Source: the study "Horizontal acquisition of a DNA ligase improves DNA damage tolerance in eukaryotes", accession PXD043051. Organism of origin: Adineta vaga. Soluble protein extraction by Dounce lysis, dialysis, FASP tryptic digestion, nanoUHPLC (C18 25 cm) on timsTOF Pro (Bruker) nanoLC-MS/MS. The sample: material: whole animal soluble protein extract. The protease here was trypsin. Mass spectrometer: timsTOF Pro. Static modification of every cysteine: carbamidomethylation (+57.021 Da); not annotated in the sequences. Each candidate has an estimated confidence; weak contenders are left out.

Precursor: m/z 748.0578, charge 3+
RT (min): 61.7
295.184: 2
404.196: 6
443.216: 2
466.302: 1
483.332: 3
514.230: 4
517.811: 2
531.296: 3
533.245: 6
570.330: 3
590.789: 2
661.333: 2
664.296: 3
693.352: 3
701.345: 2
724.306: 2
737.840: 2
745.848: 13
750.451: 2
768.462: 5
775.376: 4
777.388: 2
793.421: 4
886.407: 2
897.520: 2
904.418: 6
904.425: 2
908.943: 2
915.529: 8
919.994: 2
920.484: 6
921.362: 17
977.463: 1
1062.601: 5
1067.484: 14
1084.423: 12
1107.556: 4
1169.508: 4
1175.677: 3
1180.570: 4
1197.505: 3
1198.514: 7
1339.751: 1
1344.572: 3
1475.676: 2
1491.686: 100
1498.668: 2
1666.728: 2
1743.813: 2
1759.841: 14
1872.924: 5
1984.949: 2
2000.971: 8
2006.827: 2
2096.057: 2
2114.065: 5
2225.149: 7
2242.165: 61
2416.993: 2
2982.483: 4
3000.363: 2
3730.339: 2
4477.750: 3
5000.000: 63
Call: KLQLPSTFFLYENKEPCK
Certainty: 0.99
Mods: only the fixed ones; Elemental formula: C104H160N24O29S; Precursor error: +0.5 ppm; Explained intensity: 36%; Bonds covered: 14 of 17; Measured neutral mass: 2241.152 Da; Order not shown by the fragments: P5-T7, P16-C17
Annotation: 404.20: y3, 466.30: b4-NH3, 483.33: b4, 533.25: y4, 590.79: y9^2, 661.33: y5, 750.45: b7-H2O, 768.46: b7, 775.38: y6, 886.41: y7-H2O, 897.52: b8-H2O, 904.42: y7, 915.53: b8, 919.99: b15^2, 1062.60: b9, 1067.48: y8, 1175.68: b10, 1180.57: y9, 1759.84: y14, 1872.92: y15, 2000.97: y16, 2096.06: b17, 2114.07: y17, 2242.17: precursor